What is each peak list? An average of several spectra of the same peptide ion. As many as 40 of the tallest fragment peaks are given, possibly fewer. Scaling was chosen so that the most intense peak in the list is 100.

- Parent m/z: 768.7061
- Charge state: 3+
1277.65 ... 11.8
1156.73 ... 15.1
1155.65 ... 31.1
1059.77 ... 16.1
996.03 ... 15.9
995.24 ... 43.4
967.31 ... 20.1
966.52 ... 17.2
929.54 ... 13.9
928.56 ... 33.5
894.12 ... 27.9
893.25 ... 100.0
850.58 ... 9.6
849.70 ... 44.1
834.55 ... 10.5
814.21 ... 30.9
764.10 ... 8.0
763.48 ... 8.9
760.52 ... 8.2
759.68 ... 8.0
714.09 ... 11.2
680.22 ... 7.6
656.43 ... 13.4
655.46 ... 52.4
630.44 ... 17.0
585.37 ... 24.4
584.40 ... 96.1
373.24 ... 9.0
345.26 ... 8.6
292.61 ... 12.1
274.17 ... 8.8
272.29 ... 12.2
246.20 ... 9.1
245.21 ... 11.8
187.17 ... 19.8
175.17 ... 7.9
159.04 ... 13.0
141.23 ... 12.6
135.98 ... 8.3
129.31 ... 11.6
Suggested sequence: ADEGFSATVRN(+0.98)GAVC(+57.02)LAPTNPR (0.99)
Theoretical neutral mass: 2303.0964 Da | Bonds covered: 15 of 21
Interpreted peaks: 175.17 = y1; 272.29 = y2; 584.40 = y5; 655.46 = y6; 928.56 = y8; 1155.65 = y11; 714.09 = y13²⁺; 763.48 = y14²⁺; 814.21 = y15²⁺; 849.70 = y16²⁺; 893.25 = y17²⁺; 966.52 = y18²⁺; 995.24 = y19²⁺; 1059.77 = y20²⁺; 187.17 = b2; 373.24 = b4; 1277.65 = b13; 630.44 = b13-H2O²⁺; 759.68 = b15-H2O²⁺; 345.26 = a4; 585.37 = y5 isotope; 656.43 = y6 isotope; 929.54 = y8 isotope; 1156.73 = y11 isotope

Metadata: Source species: Zea mays. Fragmentation was carried out by HCD. MS2 resolution: low (0.5 m/z tolerance).